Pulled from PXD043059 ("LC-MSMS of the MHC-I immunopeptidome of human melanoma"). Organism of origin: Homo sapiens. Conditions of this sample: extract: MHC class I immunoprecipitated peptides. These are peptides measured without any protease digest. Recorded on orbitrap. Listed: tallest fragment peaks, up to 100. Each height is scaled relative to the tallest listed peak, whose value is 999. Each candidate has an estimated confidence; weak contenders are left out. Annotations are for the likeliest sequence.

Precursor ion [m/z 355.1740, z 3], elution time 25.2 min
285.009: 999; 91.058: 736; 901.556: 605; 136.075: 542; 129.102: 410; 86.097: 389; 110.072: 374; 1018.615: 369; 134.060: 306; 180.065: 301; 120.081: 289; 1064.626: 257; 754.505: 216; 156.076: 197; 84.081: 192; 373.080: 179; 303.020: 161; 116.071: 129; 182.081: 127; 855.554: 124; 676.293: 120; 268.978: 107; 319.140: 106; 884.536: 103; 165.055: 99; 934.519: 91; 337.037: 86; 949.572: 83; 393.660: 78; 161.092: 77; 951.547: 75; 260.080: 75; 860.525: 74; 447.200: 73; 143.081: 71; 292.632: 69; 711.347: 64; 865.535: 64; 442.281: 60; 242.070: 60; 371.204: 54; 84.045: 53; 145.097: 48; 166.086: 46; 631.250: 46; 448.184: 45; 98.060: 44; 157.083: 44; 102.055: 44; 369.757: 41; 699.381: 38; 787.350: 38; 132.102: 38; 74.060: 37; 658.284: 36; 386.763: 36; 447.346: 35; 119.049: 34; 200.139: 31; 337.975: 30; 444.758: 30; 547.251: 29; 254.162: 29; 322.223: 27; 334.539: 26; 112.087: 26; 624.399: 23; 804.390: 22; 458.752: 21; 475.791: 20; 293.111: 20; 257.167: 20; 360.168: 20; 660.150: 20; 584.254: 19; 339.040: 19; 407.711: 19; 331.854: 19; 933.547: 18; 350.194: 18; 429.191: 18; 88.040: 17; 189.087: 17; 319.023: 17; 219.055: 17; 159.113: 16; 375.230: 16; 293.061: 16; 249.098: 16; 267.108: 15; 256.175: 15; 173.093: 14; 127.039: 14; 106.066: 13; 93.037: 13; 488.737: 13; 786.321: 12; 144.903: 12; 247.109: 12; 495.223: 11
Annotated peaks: {"182.081": "y1 +Y", "319.140": "y2 +H", "448.184": "y3 +E", "547.251": "y4 +V", "676.293": "y5 +E", "804.390": "y6 +K", "488.737": "y8²⁺ +TA", "189.087": "b2 +ST", "658.284": "y5-H2O", "161.092": "a2", "74.060": "imm(T)", "84.045": "imm(E-H2O)", "84.081": "imm(K-NH3)", "102.055": "imm(E)", "110.072": "imm(H)", "136.075": "imm(Y)"}
Interpretation: STAKEVEHY, probability 0.99
Modifications: none | Calculated mass: 1062.4982 Da | Precursor mass error: +1.9 ppm | Intensity explained: 18% | Bonds covered: 8 of 8 | From protein: Schlafen family member 11 (SLFN11, Q7Z7L1) | Residues: 814-822 | Order taken from the database: none